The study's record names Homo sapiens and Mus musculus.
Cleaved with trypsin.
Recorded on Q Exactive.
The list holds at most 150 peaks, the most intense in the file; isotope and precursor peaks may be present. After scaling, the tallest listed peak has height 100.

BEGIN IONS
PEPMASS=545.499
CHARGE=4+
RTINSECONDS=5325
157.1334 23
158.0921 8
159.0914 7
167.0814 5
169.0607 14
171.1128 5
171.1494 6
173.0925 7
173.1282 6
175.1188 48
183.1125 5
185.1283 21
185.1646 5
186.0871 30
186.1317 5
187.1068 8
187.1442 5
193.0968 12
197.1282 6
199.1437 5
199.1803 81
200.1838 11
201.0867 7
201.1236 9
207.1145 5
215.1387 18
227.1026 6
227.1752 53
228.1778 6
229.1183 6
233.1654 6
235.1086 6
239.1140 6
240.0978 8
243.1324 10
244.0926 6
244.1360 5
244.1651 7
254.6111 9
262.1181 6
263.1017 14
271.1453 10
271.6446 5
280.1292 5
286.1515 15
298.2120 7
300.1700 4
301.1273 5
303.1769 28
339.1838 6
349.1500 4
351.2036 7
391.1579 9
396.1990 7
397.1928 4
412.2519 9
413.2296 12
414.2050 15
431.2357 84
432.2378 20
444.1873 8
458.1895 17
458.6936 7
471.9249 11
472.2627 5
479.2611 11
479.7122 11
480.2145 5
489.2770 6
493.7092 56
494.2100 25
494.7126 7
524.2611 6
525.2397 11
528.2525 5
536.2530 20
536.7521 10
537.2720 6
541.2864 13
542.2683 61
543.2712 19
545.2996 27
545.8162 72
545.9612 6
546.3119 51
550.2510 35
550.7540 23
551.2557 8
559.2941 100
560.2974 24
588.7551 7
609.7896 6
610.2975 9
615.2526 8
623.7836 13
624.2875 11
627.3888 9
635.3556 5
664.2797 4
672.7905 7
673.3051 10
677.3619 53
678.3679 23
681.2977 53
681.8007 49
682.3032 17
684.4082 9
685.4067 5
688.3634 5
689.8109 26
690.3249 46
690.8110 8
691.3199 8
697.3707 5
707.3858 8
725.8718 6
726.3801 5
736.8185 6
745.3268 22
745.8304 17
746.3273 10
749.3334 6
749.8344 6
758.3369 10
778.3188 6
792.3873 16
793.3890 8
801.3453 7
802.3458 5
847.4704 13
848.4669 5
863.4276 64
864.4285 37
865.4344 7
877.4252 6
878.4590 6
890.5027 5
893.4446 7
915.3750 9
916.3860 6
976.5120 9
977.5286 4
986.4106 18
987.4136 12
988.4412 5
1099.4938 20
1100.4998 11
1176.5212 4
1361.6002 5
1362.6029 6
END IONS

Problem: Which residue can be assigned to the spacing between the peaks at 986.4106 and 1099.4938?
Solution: The gap comes to 113.0832. The residue that fits is leucine or isoleucine (L/I), residue mass 113.0841.

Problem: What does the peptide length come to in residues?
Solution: Residues: 17.

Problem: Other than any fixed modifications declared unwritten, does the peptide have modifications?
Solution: Modifications to report: none.

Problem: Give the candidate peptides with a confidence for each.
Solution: GQYEHYHAIFDQMQQQR
Reliability: high

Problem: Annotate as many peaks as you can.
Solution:
- 175.12: y_1 +R
- 303.18: y_2 +Q
- 431.24: y_3 +Q
- 559.29: y_4 +Q
- 186.09: b_2 +GQ
- 349.15: b_3 +Y
- 615.25: b_5 +EH
- 778.32: b_6 +Y
- 915.38: b_7 +H
- 458.19: b_7(2+)
- 986.41: b_8 +A
- 493.71: b_8(2+)
- 1099.49: b_9 +I
- 550.25: b_9(2+)
- 623.78: b_10(2+) +F
- 1361.60: b_11 +D
- 681.30: b_11(2+)
- 745.33: b_12(2+) +Q
- 286.15: y_2-NH3
- 414.21: y_3-NH3
- 541.29: y_4-H2O
- 542.27: y_4-NH3
- 673.31: y_5-NH3
- 988.44: y_15-H2O(2+)
- 169.06: b_2-NH3
- 672.79: b_11-NH3(2+)
- 736.82: b_12-NH3(2+)
- 158.09: a_2
- 157.13: AI-CO internal
- 185.13: AI internal
- 235.11: FD-CO internal
- 244.09: DQ internal
- 263.10: FD internal
- 301.13: HY internal
- 391.16: FDQ internal
- 186.13: AI internal 13C
- 432.24: y_3 13C
- 458.69: b_7(2+) 13C
- 494.21: b_8(2+) 13C
- 494.71: b_8(2+) 13C2
- 543.27: y_4-NH3 13C
- 550.75: b_9(2+) 13C
- 551.26: b_9(2+) 13C2
- 560.30: y_4 13C
- 624.29: b_10(2+) 13C
- 681.80: b_11(2+) 13C
- 682.30: b_11(2+) 13C2
- 745.83: b_12(2+) 13C
- 746.33: b_12(2+) 13C2
- 916.39: b_7 13C
- 987.41: b_8 13C
- 1100.50: b_9 13C
- 1362.60: b_11 13C

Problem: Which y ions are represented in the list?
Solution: y1, y2, y3 and y4.

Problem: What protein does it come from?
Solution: Serine/threonine-protein kinase Nek1 (NEK1, Q96PY6, Homo sapiens), residues 441 to 457.